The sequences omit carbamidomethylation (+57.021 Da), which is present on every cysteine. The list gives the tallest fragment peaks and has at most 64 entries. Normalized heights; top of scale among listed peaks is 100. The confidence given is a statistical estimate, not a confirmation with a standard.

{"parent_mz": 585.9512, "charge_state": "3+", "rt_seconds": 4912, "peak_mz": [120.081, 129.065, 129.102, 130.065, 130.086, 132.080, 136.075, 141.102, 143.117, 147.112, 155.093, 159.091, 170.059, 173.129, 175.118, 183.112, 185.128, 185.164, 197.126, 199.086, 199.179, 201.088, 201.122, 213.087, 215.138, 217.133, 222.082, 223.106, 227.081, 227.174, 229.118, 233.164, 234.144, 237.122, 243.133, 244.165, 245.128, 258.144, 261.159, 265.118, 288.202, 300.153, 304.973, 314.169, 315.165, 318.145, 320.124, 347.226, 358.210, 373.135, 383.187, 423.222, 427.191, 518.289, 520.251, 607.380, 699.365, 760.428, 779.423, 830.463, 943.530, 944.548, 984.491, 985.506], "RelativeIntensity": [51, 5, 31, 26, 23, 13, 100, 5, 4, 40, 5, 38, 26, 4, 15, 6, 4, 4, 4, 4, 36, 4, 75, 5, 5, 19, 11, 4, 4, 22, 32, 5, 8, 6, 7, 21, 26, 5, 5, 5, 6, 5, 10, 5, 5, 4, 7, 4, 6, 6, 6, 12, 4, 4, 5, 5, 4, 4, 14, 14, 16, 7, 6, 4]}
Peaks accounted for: 147.112 (y1 +K), 234.144 (y2 +S), 347.226 (y3 +L), 607.380 (y5 +FL), 779.423 (y7 +GD), 229.118 (b2 +DL), 300.153 (b3 +A), 129.102 (y1-H2O), 130.086 (y1-NH3), 383.187 (b4-H2O), 201.122 (a2), 185.128 (int. LA), 199.179 (int. LL-CO), 227.174 (int. LL), 233.164 (int. FL-CO), 237.122 (int. TY-CO), 261.159 (int. FL), 265.118 (int. TY), 320.124 (int. GDF), 120.081 (imm. F), 136.075 (imm. Y)
Match: DLATYYSYGDFLLSK (99%)
Modified residues: none | Formula: C83H118N16O26 | Calculated mass: 1754.8403 Da | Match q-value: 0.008 | Neutral mass: 1754.832 Da

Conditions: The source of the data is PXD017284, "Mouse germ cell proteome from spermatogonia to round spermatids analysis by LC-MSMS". The sample was sourced from Mus musculus. Sample details: material: male germ cells; fraction: fraction 3. Peptides were generated by digestion with trypsin. How were the spectra acquired? On Q Exactive HF, using HCD.